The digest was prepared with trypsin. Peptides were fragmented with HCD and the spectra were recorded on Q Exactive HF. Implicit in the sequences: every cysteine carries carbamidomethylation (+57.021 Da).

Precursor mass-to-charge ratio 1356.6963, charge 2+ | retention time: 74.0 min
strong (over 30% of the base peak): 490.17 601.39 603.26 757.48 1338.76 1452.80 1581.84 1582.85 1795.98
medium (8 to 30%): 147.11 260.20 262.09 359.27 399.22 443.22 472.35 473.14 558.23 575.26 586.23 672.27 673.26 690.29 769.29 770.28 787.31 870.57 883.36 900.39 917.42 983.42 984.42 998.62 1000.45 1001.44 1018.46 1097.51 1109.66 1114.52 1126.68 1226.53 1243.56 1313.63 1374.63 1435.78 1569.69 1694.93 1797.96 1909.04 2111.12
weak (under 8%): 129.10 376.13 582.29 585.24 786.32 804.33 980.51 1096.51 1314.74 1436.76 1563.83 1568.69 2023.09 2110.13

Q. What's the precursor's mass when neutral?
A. 2711.378 Da; that is (m/z − 1.00728) times 2.

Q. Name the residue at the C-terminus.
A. Lysine [K].

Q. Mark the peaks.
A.
129.10: y1-H2O+
147.11: y1+
260.20: y2+
262.09: b2+
359.27: y3+
376.13: b3+
399.22: int IGVE
443.22: int TNNL
472.35: y4+
473.14: b4-NH3+
490.17: b4+
575.26: a5+
582.29: int PDQQI
585.24: b5-H2O+
586.23: b5-NH3+
601.39: y5+
603.26: b5+
757.48: y7+
870.57: y8+
998.62: y9+
1109.66: y10-NH3+
1126.68: y10+
1243.56: b11-NH3+
1338.76: y12+
1374.63: b12+
1435.78: y13-NH3+
1452.80: y13+
1568.69: b14-H2O+
1569.69: b14-NH3+
2110.13: y19+
2111.12: y19+ iso1

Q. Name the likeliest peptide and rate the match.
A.
1. CTNNLTNLTLDNPDQQIGVELVIK	99%

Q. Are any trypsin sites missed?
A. There are none.